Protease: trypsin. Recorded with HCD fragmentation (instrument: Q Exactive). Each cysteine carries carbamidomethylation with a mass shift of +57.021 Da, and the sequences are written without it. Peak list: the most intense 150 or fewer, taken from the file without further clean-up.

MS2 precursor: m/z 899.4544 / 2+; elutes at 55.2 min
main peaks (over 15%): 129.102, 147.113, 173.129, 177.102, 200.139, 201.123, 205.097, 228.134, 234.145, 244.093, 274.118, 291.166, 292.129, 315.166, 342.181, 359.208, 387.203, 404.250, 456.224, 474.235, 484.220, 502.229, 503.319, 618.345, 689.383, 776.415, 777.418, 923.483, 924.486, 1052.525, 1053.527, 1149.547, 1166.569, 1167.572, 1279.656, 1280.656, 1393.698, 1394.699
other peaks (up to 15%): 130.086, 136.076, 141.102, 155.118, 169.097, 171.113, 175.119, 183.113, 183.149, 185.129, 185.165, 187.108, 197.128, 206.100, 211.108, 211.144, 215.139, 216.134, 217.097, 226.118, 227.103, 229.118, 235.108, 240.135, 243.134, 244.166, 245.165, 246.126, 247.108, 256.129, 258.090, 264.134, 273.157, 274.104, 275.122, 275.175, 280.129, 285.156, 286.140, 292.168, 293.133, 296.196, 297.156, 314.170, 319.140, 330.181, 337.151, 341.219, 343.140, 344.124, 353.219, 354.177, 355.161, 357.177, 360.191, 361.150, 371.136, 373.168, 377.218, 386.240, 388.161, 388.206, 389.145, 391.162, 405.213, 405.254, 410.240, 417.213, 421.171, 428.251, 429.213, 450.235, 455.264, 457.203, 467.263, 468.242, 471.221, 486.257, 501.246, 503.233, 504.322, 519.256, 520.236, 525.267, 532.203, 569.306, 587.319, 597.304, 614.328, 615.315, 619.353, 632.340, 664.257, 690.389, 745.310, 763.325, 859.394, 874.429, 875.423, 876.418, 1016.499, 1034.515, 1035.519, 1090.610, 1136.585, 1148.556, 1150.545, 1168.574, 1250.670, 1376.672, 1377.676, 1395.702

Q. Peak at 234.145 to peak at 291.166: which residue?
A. The interval measures 57.021 and matches glycine (G), residue mass 57.021.

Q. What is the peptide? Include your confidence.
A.
- GFSININEFSADVLGSK | 99%

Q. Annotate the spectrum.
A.
  129.102 y1-H2O+
  130.086 y1-NH3+
  147.113 y1+
  171.113 int LG
  173.129 int SI-CO
  177.102 a2+
  183.113 int SI-H2O
  200.139 int IN-CO
  201.123 int SI
  205.097 b2+
  206.100 b2+ M+1
  216.134 y2-H2O+
  217.097 int FS-H2O
  228.134 int IN
  234.145 y2+
  235.108 int FS
  244.093 int NE
  264.134 a3+
  273.157 y3-H2O+
  274.104 int SAD
  274.118 b3-H2O+
  275.122 b3-H2O+ M+1
  286.140 int ADV
  291.166 y3+
  292.129 b3+
  292.168 y3+ M+1
  293.133 b3+ M+1
  297.156 int SIN-H2O
  315.166 int SIN
  341.219 int INI
  357.177 int INE
  377.218 a4+
  386.240 y4-H2O+
  387.203 b4-H2O+
  388.206 b4-H2O+ M+1
  391.162 int NEF
  404.250 y4+
  405.213 b4+
  405.254 y4+ M+1
  421.171 int FSAD
  428.251 int SINI
  455.264 int ININ
  471.221 int NINE
  501.246 b5-H2O+
  502.229 b5-NH3+
  503.233 b5-NH3+ M+1
  503.319 y5+
  504.322 y5+ M+1
  519.256 b5+
  614.328 b6-H2O+
  615.315 b6-NH3+
  618.345 y6+
  619.353 y6+ M+1
  632.340 b6+
  689.383 y7+
  690.389 y7+ M+1
  776.415 y8+
  777.418 y8+ M+1
  875.423 b8+
  923.483 y9+
  924.486 y9+ M+1
  1034.515 y10-H2O+
  1035.519 y10-H2O+ M+1
  1052.525 y10+
  1053.527 y10+ M+1
  1148.556 y11-H2O+
  1149.547 y11-NH3+
  1150.545 y11-NH3+ M+1
  1166.569 y11+
  1167.572 y11+ M+1
  1168.574 y11+ M+2
  1279.656 y12+
  1280.656 y12+ M+1
  1393.698 y13+
  1394.699 y13+ M+1
  1395.702 y13+ M+2

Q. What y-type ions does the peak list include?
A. y1, y2, y3, y4, y5, y6, y7, y8, y9, y10, y11, y12 and y13.

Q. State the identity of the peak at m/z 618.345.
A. The signal at m/z 618.345 corresponds to y6+, namely the last 6 residues (DVLGSK), charge 1+.